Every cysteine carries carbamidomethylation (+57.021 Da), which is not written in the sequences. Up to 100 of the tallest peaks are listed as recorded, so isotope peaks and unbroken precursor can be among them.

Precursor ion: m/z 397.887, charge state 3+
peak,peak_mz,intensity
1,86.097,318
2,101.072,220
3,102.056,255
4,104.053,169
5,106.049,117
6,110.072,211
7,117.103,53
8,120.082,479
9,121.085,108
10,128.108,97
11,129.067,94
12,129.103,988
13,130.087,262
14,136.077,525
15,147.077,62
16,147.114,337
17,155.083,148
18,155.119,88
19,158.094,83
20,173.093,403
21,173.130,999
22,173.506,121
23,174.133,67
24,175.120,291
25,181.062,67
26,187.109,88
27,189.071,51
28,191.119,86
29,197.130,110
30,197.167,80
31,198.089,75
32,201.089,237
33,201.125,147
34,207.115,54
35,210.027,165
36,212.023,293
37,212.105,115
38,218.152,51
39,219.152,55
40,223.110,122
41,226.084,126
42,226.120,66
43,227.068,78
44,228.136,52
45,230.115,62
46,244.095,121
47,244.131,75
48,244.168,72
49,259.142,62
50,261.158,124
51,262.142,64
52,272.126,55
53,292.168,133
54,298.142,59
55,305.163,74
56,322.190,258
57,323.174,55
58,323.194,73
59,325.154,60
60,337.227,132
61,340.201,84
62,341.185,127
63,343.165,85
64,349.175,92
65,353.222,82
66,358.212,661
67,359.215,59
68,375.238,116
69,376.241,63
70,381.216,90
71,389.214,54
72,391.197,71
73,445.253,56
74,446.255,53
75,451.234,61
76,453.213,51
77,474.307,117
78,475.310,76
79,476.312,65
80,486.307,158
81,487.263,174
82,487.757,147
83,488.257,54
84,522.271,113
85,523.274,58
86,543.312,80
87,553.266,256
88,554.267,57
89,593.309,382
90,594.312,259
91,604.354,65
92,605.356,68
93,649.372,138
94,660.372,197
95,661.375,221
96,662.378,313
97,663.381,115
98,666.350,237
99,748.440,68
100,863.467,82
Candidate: TVQDVYKPNK
Reliability: 99%
PTMs: none
Theoretical neutral mass: 1190.6295 Da
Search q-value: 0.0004
Order not fixed by the main ion series: T1-V2
Marked peaks:
101.072: imm Q
129.103: y1-H2O
130.087: y1-NH3
136.077: imm Y
147.114: y1
173.130: a2
174.133: a2 13C
201.125: b2
244.131: y2-NH3
261.158: y2
340.201: y3-H2O
341.185: y3-NH3
343.165: VQD internal
358.212: y3
359.215: y3 13C
486.307: y4
487.263: y8-H2O^2
487.757: y8-NH3^2
488.257: y8-NH3^2 13C
649.372: y5
748.440: y6
863.467: y7

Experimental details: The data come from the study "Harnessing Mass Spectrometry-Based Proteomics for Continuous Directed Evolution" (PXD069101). The sample originates from Saccharomyces cerevisiae. Experimental condition: method: nano C18 LC, Orbitrap Fusion DDA, label-free. Cleaved with trypsin. Fragmentation | HCD.